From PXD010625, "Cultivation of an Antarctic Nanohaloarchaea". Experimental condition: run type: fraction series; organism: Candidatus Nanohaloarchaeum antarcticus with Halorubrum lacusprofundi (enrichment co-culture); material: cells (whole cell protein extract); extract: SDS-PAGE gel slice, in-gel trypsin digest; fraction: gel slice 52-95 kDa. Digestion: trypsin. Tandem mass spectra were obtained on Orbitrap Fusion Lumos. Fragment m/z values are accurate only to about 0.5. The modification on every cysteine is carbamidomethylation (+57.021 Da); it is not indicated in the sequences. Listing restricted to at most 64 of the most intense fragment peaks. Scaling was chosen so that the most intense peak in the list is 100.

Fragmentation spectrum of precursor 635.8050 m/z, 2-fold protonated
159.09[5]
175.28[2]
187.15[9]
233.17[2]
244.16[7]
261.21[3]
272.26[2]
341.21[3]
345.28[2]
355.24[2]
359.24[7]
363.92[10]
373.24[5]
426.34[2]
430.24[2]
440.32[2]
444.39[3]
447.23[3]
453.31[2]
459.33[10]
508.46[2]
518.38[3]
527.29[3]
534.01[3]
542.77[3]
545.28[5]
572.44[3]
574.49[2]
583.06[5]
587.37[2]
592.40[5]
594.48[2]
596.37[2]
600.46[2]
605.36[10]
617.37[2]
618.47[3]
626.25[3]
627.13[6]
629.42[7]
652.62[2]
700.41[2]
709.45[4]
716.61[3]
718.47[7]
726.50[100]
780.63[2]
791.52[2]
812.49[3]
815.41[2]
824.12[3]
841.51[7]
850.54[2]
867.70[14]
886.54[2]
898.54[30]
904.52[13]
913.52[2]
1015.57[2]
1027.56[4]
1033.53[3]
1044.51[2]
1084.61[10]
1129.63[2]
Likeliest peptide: DAGEGDPGLGQVR, very high
Mods: none
Elemental formula: C51H83N17O21
Error: +0.4 ppm
Explained intensity: 60%
Labelled peaks: a2 159.09, b2 187.15, b3 244.16, a4 345.28, y7++ 363.92, b4 373.24, b5 430.24, y4 459.33, b6-H2O 527.29, b6 545.28, y5 572.44, y6 629.42, y7-NH3 709.45, y7 726.50, b9 812.49, y8 841.51, y9 898.54, y10 1027.56, y11 1084.61